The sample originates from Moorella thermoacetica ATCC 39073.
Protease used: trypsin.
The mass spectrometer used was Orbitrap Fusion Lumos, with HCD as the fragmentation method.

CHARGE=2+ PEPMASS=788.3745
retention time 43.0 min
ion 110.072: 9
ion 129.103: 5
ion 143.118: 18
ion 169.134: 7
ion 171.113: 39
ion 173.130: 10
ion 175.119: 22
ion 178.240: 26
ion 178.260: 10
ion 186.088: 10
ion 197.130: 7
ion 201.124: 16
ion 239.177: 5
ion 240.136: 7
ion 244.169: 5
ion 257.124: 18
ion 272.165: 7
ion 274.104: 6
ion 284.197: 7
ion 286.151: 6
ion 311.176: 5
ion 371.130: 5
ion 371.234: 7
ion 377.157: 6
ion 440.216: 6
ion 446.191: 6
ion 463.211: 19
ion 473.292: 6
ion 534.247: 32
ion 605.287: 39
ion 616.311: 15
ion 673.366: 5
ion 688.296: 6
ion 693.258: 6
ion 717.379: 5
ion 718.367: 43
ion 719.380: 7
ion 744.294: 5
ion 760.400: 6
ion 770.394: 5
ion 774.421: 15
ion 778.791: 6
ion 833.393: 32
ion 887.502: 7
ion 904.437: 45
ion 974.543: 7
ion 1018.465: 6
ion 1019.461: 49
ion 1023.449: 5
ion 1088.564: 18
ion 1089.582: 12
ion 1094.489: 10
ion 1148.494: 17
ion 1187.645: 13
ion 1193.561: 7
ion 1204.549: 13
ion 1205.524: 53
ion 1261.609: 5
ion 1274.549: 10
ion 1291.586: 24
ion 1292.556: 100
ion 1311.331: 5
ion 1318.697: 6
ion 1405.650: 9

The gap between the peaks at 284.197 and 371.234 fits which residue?
They sit 87.037 apart, and that matches serine (S) (residue mass 87.032).

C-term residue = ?
Residue: arginine (R).

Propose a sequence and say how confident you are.
  VAISGQ[Deamidated]DADLAAC[Carbamidomethyl]QR	confident, 99%

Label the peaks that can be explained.
143.118 (a(2)), 171.113 (b(2)), 173.130 (int(IS-CO)), 175.119 (y(1)), 201.124 (int(IS)), 274.104 (int(SGQ[Deamidated])), 284.197 (b(3)), 286.151 (y(2)-NH3), 371.234 (b(4)), 463.211 (y(3)), 534.247 (y(4)), 605.287 (y(5)), 718.367 (y(6)), 833.393 (y(7)), 904.437 (y(8)), 1019.461 (y(9)), 1148.494 (y(10)), 1205.524 (y(11)), 1274.549 (y(12)-H2O), 1292.556 (y(12)), 1405.650 (y(13))